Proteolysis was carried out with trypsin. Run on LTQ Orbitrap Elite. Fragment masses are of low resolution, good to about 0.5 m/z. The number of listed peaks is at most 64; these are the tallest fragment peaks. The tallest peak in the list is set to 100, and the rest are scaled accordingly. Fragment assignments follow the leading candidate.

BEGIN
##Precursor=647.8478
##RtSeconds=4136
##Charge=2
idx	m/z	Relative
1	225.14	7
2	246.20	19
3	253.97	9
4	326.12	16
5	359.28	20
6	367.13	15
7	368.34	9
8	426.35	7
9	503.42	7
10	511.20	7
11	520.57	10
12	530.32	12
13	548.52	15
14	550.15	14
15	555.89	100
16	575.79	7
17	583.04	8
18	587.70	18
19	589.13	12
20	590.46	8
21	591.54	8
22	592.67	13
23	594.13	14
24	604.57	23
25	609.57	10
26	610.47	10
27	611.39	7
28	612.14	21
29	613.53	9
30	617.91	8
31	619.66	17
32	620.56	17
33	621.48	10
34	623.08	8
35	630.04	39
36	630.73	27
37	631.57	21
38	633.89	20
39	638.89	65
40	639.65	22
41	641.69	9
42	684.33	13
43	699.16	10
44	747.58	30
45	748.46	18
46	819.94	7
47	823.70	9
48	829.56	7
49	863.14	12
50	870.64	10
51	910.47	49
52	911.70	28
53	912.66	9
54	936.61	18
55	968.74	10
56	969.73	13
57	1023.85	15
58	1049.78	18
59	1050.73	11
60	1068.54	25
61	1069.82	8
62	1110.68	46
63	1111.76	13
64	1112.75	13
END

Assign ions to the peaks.
mz,ion
555.89,y9^2
638.89,p-H2O^2
910.47,y7
1110.68,y9
747.58,y6
359.28,y3
246.20,y2
1049.78,b9
936.61,b8
587.70,y5
748.46,y6+i
1023.85,y8
548.52,b5
1111.76,y9+i
530.32,b5-H2O
1050.73,b9+i
823.70,b7
503.42,y8-H2O^2

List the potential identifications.
AISLYC(cam)DLIAR - 99%

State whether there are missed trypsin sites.
No, none.